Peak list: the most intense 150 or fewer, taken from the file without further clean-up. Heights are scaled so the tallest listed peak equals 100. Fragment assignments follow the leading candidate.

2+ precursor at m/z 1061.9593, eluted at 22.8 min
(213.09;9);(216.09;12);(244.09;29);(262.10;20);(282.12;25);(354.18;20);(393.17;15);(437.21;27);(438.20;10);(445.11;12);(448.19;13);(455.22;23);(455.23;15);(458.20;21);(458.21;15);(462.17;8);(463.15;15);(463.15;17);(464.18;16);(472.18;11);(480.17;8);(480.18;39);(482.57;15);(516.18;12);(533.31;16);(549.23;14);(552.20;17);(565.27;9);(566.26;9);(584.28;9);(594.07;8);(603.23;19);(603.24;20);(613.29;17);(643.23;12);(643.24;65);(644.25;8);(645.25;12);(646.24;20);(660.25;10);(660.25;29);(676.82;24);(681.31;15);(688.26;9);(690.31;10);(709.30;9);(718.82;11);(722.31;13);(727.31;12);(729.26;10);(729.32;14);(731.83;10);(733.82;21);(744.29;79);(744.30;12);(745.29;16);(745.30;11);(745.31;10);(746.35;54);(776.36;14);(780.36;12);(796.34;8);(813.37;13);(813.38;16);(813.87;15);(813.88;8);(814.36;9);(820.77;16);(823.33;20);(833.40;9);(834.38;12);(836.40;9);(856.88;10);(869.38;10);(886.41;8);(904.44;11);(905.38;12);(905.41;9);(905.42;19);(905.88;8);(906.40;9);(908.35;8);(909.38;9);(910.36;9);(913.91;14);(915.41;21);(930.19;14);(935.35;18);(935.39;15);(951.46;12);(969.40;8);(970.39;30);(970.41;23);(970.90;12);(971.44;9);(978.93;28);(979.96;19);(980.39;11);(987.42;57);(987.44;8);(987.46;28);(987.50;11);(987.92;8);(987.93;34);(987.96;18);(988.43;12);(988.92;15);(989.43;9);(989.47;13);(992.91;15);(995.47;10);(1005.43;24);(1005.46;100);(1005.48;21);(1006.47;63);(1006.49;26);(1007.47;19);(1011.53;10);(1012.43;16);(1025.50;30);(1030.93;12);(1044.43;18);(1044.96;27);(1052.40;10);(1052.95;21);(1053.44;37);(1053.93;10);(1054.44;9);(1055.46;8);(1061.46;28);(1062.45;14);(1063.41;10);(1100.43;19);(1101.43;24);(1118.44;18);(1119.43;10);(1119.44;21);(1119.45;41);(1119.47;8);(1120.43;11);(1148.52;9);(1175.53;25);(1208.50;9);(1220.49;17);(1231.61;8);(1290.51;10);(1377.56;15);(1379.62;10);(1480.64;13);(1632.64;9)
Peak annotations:
1005.46 → b9+
744.29 → y6+
643.24 → y5+
1006.47 → b9+ 13C
746.35 → b6+
480.18 → y4+
1053.44 → prec-NH3++
987.46 → b9-H2O+
437.21 → b4-H2O+
1101.43 → y9-NH3+
455.22 → b4+
1052.95 → prec-H2O++
1119.44 → y9+ 13C
354.18 → b3+
1100.43 → y9-H2O+
1007.47 → b9+ 13C2
1118.44 → y9+
745.29 → y6+ 13C
1377.56 → y12+
463.15 → y4-NH3+
729.32 → b6-NH3+
1480.64 → b13+
438.20 → b4-NH3+
1290.51 → y11+
1379.62 → b12+
1053.93 → prec-NH3++ 13C
565.27 → b5-H2O+
1054.44 → prec-NH3++ 13C2
566.26 → b5-NH3+
886.41 → b8-H2O+
462.17 → y4-H2O+
644.25 → y5+ 13C
Candidate: QPQTQYSATPNYTYSNEM (strong, 90%)
Formula: C91H131N23O34S | Monoisotopic mass: 2121.8949 Da | Intensity explained: 32% | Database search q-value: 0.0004 | Protein match: Secretory carrier-associated membrane protein 5 (Scamp5, Q9JKD3) | Species: Mus musculus | Order not shown by the fragments: Q1-Q3, Q5-Y6, A8-T9, P10-Y12, S15-M18

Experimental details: Biological source: Mus musculus. Experimental condition: material: kidney; extract: endogenous peptide extract. No protease was used to prepare these peptides. Measurements were performed with timsTOF HT as the instrument.